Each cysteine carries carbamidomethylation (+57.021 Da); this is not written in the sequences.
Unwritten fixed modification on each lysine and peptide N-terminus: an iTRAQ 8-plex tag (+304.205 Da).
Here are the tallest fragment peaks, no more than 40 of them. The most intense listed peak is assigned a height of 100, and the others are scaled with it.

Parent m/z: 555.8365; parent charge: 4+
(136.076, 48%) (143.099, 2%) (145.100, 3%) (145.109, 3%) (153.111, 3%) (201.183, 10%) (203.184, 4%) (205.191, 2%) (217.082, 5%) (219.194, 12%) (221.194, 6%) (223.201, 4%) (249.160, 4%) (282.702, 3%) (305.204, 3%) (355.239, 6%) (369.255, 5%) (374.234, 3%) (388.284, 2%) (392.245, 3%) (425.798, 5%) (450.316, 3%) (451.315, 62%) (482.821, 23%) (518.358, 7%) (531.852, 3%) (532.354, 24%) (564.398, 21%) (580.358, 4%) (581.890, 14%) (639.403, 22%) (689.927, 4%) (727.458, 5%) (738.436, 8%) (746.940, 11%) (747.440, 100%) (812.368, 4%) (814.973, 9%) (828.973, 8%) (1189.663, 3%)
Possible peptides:
1. KINVVDTDYLK | 0.99
Mods: only the fixed ones; Chemical formula: C80[13C]21H170N23[15N]3O28; Matched intensity: 76%; Neutral mass: 2219.317 Da
Peak assignments: y1 451.315; y2 564.398; y2 2+ 282.702; y3 727.458; b1 2+ 369.255; b2 2+ 425.798; b3 2+ 482.821; b4 2+ 532.354; b5 2+ 581.890; b6 2+ 639.403; b7 2+ 689.927; b8 2+ 747.440; b9 2+ 828.973; b8-H2O 2+ 738.436; internal DT 217.082; imm Y 136.076

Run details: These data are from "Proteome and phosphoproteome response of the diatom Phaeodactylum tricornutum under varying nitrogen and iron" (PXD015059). Sample source (organism): Phaeodactylum tricornutum. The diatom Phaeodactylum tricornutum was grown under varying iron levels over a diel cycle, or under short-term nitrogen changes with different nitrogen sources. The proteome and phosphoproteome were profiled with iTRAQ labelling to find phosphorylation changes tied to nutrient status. The sample: material: cells; fraction: fraction 1. Source instrument: LTQ Orbitrap Velos.